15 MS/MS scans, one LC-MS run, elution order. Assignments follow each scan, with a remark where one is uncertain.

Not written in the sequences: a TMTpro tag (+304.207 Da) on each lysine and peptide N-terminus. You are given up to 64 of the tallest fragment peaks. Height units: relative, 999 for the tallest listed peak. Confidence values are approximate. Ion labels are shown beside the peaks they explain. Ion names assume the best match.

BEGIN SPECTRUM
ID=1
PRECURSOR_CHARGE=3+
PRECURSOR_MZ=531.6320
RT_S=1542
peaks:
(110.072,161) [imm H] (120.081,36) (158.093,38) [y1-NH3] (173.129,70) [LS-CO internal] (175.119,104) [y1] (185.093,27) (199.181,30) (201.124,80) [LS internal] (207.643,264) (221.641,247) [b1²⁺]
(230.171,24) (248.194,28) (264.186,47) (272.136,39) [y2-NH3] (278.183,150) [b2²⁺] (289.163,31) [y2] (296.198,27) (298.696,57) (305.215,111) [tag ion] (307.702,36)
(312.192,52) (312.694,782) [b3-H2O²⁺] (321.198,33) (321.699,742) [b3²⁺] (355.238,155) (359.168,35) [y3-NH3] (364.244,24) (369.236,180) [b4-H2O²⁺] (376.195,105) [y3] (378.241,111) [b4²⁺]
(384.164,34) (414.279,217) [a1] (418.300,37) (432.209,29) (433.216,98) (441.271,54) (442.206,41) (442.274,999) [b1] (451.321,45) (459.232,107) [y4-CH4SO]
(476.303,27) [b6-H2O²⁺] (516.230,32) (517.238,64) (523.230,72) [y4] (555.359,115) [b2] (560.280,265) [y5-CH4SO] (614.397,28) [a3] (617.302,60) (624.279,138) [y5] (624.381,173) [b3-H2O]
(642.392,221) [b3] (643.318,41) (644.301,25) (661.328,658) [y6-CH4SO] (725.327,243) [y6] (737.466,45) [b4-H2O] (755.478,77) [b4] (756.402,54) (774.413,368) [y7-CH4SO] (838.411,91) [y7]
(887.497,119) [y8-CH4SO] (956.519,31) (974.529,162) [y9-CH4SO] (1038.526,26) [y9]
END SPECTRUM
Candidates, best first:
#1 HLSLLTTM[+15.9949]SNR - 0.99
From protein: Vitamin D-binding protein (Gc, P21614); Species: Mus musculus

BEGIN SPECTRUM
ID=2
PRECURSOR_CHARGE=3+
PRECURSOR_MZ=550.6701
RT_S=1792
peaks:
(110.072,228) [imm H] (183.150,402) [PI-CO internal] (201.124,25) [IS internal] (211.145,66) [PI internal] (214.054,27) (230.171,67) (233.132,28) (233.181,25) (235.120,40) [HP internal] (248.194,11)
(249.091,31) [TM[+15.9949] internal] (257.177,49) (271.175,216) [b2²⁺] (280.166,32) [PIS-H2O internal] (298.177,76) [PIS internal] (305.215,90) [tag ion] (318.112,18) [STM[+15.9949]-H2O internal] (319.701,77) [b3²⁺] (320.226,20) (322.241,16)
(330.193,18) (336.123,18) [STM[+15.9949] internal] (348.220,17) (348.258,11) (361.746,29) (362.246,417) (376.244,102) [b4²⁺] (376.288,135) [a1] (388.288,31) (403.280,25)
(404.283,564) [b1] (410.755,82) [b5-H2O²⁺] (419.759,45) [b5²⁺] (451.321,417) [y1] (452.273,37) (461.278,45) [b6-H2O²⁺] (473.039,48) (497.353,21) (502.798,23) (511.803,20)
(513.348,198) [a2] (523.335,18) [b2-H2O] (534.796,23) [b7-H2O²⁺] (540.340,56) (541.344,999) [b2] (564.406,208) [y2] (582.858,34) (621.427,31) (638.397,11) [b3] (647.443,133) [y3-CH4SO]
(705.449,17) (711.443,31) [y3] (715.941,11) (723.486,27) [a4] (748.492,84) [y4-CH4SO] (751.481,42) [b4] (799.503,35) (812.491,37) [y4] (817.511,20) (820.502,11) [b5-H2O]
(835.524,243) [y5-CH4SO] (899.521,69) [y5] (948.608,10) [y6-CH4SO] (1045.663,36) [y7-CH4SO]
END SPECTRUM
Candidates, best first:
#1 VHPISTM[+15.9949]IK - 0.99
From protein: L-lactate dehydrogenase A chain (Ldha, P06151); Species: Mus musculus

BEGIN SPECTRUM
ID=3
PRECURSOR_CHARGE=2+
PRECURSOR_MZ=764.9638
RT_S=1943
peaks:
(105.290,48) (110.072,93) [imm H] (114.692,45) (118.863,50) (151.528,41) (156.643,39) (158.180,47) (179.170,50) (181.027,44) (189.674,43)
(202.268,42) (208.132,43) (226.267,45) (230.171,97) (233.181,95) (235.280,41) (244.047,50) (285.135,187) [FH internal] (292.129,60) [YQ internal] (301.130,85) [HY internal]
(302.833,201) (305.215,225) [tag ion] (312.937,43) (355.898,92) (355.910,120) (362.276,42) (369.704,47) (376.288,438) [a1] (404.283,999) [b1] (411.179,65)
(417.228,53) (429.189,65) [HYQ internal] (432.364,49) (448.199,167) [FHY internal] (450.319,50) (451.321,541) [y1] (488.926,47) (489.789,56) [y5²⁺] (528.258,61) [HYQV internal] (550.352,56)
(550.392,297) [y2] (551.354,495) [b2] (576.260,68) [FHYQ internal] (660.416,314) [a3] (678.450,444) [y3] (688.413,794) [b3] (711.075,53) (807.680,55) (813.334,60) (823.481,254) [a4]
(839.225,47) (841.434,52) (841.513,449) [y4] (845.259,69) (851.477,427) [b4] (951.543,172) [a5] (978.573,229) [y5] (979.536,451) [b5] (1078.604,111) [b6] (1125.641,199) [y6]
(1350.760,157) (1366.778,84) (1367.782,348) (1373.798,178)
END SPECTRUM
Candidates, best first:
#1 VFHYQVK - 0.99
From protein: Lipoprotein lipase (Lpl, P11152); Species: Mus musculus

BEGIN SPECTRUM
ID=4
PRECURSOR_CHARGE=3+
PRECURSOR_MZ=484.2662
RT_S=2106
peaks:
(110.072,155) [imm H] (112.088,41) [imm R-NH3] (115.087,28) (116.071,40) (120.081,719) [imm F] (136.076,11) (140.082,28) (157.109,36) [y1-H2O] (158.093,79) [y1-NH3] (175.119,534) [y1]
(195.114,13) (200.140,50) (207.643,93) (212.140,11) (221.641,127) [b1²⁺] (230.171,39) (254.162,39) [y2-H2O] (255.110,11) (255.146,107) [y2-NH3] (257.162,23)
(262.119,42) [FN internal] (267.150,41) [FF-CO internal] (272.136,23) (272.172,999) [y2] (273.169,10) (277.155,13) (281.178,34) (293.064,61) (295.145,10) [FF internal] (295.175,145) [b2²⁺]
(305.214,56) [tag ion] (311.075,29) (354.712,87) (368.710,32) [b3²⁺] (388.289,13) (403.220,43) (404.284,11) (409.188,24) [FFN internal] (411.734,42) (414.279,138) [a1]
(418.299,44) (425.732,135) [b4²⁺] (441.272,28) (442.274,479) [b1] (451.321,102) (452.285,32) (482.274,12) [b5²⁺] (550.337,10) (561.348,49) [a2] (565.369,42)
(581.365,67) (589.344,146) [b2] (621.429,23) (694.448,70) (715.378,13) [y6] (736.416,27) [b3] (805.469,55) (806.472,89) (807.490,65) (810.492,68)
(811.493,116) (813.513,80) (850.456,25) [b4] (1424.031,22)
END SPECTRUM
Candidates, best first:
#1 HFFNITDPR - 0.99
From protein: Sideroflexin-2 (Sfxn2, Q925N2); Species: Mus musculus

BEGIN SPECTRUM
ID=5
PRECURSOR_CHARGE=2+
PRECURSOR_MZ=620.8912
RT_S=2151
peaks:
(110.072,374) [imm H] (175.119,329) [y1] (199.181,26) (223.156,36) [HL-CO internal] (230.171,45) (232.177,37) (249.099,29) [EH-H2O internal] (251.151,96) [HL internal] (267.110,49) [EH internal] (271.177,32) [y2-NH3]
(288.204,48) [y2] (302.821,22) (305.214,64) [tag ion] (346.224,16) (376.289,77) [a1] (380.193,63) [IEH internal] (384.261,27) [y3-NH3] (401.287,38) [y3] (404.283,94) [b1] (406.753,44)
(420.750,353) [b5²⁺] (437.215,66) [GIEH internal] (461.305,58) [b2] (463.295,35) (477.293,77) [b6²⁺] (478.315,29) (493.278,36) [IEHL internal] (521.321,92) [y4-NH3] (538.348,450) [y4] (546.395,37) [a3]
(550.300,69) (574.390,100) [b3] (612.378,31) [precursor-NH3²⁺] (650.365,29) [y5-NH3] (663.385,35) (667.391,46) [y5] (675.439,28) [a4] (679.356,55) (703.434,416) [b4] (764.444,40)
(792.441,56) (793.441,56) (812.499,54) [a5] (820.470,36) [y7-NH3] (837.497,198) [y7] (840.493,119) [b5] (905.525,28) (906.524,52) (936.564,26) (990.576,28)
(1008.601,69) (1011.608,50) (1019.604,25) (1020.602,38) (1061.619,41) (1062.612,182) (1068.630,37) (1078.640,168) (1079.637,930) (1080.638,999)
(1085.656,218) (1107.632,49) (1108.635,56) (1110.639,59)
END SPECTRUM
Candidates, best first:
#1 VGIEHLLR - 0.99
From protein: Collagen alpha-3(VI) chain (Col6a3, E9PWQ3); Species: Mus musculus

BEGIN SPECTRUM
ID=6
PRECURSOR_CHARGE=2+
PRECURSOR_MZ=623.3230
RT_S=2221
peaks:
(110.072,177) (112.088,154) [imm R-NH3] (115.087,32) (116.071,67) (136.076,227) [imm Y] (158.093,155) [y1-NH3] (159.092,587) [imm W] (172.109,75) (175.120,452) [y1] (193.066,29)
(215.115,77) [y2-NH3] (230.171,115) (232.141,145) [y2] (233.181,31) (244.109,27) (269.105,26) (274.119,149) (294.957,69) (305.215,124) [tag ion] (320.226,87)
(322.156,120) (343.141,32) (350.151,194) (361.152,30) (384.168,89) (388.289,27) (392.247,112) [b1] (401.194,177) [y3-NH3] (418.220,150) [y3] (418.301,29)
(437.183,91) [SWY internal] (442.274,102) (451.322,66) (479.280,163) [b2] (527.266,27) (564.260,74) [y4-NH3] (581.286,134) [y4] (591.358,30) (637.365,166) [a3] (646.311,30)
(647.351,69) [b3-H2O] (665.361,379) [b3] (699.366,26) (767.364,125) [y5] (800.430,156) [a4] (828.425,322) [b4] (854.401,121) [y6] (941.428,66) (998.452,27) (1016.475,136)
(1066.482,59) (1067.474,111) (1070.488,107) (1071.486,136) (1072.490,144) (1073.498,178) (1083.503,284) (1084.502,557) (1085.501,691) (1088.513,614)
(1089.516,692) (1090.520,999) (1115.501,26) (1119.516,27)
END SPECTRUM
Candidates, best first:
#1 SSWYWGR - 0.99
From protein: Adapter molecule crk (Crk, Q64010); Species: Mus musculus

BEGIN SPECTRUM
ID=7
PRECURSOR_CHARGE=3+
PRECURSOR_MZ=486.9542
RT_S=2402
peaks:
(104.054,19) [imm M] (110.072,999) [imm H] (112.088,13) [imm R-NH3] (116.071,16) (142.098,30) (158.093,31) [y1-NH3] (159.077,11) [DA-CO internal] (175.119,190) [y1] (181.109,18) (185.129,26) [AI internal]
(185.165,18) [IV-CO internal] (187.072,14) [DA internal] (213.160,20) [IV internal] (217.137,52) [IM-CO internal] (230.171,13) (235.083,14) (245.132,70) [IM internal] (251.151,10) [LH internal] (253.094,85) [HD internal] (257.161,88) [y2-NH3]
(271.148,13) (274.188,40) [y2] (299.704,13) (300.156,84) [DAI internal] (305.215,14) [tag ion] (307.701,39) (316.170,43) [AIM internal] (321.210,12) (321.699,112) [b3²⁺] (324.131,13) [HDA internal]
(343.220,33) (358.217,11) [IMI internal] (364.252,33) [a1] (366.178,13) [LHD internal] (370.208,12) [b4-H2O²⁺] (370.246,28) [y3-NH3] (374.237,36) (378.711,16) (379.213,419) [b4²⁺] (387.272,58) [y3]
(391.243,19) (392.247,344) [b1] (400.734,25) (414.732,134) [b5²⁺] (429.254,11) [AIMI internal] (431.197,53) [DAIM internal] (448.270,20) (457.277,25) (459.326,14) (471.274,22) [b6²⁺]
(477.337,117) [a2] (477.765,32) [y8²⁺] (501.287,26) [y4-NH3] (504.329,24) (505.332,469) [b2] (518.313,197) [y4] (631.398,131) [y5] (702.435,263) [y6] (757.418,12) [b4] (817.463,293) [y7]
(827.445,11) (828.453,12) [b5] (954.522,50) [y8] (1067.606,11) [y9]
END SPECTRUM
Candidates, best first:
#1 SLHDAIMIVR - 0.99
From protein: T-complex protein 1 subunit eta (Cct7, P80313); Species: Mus musculus

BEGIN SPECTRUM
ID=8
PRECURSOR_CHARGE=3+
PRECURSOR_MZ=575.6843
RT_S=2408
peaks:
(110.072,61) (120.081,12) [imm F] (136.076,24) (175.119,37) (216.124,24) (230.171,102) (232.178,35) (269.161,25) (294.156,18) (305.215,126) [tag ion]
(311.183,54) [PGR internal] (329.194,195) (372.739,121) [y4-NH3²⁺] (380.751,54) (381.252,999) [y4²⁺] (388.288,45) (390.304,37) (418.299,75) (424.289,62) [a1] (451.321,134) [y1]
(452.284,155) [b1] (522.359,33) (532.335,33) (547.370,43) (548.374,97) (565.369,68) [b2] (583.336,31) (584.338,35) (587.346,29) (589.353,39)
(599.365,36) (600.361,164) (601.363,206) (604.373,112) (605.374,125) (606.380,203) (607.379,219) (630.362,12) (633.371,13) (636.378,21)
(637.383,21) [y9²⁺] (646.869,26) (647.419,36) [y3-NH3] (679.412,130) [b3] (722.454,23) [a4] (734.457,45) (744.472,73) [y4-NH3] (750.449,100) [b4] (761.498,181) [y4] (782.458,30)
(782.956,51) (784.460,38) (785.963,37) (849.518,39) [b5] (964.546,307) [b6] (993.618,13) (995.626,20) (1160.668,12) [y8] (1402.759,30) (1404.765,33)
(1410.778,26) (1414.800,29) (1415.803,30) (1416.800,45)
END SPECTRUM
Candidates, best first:
#1 FLNAVDPGRK - 0.99
From protein: Spectrin alpha chain, erythrocytic 1 (Spta1, P08032); Species: Mus musculus

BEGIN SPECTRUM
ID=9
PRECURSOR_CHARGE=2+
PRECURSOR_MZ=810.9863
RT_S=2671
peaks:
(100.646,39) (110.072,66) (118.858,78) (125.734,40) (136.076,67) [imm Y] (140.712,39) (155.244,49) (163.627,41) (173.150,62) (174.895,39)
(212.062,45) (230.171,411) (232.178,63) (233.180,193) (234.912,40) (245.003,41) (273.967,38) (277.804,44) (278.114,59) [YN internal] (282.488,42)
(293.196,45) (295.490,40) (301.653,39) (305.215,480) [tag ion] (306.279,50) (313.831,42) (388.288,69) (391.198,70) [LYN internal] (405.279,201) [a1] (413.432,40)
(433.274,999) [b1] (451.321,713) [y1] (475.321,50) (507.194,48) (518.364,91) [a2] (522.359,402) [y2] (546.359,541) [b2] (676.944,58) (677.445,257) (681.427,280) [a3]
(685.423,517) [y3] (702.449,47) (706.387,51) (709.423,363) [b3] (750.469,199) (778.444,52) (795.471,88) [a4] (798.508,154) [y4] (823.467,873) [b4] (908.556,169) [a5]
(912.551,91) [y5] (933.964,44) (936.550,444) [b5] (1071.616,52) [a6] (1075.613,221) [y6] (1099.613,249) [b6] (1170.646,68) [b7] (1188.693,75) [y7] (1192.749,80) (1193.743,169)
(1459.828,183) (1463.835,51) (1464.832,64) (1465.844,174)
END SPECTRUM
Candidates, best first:
#1 QLYNIYAK - 0.99
From protein: ATP-dependent Clp protease proteolytic subunit, mitochondrial (Clpp, O88696); Species: Mus musculus

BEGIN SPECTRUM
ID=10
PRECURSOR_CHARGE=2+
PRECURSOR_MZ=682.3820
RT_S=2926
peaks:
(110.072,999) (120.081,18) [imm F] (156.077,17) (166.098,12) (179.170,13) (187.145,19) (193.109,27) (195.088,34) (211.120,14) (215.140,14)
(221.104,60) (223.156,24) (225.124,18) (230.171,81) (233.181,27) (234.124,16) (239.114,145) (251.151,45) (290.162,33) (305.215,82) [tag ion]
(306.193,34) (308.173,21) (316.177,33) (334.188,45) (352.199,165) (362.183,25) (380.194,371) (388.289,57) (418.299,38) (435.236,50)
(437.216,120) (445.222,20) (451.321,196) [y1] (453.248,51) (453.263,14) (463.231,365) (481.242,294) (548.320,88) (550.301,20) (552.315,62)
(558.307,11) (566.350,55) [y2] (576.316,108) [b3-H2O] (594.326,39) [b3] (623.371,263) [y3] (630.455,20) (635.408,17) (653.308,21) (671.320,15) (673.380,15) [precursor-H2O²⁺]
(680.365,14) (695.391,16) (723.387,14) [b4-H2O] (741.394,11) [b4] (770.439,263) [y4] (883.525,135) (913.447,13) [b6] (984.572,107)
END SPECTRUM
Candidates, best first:
#1 SMAFGDK - 0.40
#2 SMFAGDK - 0.35
The peaks leave doubt about the order of one residue pair.

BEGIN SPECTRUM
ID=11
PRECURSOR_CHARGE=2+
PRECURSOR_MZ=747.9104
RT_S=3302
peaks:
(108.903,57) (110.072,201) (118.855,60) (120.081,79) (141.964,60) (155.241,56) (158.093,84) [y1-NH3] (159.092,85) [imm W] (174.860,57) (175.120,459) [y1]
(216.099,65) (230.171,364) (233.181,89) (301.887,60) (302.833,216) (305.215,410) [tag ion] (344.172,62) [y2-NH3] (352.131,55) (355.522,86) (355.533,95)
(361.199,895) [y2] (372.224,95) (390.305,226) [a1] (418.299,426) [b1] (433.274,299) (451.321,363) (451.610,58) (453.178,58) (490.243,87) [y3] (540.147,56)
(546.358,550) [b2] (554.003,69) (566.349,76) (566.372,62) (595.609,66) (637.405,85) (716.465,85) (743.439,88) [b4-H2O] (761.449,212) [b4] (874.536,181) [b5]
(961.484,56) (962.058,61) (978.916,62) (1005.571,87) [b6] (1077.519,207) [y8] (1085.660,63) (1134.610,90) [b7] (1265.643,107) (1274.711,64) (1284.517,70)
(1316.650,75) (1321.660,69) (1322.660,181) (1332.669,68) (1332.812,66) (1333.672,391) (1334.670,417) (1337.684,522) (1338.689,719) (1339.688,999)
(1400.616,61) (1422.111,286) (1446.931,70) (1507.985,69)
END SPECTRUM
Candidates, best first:
#1 LQQSLMEWR - 0.99
From protein: von Willebrand factor A domain-containing protein 8 (Vwa8, Q8CC88); Species: Mus musculus

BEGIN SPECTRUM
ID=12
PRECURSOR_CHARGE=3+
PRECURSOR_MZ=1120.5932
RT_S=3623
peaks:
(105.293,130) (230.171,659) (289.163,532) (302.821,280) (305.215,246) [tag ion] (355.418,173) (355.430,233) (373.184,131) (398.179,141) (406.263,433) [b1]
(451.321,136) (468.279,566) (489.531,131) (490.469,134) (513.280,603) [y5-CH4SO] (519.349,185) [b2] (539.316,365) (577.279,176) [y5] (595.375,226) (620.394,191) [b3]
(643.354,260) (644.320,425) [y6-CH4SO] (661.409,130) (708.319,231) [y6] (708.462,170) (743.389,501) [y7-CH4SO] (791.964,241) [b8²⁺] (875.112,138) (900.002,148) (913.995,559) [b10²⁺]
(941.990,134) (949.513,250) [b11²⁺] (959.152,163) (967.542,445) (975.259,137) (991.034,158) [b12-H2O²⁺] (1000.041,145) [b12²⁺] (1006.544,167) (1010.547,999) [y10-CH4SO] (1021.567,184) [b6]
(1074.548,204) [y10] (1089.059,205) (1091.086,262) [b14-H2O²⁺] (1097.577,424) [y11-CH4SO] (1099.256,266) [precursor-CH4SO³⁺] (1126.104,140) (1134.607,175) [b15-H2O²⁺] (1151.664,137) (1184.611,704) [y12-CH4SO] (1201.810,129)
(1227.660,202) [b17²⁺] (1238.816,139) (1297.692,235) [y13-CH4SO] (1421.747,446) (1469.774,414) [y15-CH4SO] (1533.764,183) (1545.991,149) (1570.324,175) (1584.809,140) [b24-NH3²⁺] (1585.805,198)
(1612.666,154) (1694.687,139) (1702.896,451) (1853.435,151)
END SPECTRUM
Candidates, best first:
#1 TITSQWKEEDATLSSPAVVMPTM[+15.9949]GR - 0.95
From protein: Methylmalonate-semialdehyde/malonate-semialdehyde dehydrogenase [acylating], mitochondrial (Aldh6a1, Q9EQ20); Species: Mus musculus
Probably co-isolated: YAPSGFYIASGDISGK (2+, m/z 1121.11): y1 at 451.321, b2 at 539.316, y3 at 595.375, y4 at 708.462, y7 at 967.542, y9 at 1151.664, b12 at 1533.764, y14 at 1702.896

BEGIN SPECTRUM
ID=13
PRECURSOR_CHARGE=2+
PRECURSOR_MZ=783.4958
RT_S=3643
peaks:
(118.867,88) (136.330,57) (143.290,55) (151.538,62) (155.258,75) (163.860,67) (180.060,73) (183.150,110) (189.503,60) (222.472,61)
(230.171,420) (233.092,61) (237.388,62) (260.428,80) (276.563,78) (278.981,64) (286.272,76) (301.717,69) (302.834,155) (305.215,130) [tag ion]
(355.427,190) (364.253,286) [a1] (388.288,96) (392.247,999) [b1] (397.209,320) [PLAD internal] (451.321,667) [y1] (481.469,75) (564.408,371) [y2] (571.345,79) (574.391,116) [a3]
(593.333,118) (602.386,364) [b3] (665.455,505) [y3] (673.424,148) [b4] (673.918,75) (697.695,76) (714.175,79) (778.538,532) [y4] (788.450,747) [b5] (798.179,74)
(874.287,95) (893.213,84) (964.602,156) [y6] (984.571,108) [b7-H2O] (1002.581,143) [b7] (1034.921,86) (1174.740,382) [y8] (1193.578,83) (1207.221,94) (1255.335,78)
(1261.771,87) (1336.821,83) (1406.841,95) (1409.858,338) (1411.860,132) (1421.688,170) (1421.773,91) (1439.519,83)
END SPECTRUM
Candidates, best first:
#1 SPLADLTLK - 0.99
From protein: FGGY carbohydrate kinase domain-containing protein (Fggy, A2AJL3); Species: Mus musculus

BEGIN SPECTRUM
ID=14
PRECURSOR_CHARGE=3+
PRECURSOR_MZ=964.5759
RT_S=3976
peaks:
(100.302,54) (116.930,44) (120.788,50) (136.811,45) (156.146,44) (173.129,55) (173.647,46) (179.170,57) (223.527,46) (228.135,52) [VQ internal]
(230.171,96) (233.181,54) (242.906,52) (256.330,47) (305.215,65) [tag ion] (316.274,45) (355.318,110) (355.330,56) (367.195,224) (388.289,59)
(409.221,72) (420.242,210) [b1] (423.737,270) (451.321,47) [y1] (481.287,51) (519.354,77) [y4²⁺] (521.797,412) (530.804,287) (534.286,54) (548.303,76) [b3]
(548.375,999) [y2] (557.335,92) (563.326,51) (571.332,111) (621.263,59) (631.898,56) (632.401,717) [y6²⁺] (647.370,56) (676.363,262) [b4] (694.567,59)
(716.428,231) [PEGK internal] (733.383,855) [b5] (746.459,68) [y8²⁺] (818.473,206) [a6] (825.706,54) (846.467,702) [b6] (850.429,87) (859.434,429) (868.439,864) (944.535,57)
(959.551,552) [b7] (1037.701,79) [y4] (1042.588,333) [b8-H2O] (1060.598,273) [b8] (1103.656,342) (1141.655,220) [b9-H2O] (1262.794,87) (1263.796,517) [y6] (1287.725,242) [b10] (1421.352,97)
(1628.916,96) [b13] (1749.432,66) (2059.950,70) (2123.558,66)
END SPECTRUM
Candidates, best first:
#1 DAGQGLLTVQILDPEGKPK - 0.99
From protein: Filamin-C (Flnc, Q8VHX6); Species: Mus musculus

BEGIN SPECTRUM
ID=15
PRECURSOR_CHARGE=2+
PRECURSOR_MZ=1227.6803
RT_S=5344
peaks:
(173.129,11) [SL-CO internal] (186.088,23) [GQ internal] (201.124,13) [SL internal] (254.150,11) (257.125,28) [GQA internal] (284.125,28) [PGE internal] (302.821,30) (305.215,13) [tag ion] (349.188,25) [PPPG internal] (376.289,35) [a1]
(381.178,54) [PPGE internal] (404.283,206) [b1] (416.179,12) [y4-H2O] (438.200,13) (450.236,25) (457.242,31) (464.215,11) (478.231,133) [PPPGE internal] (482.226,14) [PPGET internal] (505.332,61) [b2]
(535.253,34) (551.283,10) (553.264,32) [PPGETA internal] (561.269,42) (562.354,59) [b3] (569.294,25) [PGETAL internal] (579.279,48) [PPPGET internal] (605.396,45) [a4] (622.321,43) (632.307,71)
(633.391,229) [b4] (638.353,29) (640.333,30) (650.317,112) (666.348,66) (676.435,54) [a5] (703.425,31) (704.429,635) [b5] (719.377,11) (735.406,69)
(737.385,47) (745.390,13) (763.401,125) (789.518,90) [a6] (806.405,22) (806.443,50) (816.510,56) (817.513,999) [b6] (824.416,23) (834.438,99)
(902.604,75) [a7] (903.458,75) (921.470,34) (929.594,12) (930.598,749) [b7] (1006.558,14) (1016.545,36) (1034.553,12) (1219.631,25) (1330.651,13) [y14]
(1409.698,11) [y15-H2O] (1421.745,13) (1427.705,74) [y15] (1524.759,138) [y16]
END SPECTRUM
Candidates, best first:
#1 VTGAALIPPPGETALASLGQASE - 0.90
From protein: NADH dehydrogenase [ubiquinone] 1 alpha subcomplex assembly factor 3 (Ndufaf3, Q9JKL4); Species: Mus musculus

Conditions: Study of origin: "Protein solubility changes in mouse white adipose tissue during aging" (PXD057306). The sample was sourced from Mus musculus. Experimental condition: run type: fraction series; material: white adipose tissue; fraction: basic pH reverse phase fraction 40. The proteins were cleaved with trypsin. The fragmentation method was HCD, and the measurements were made on Q Exactive HF.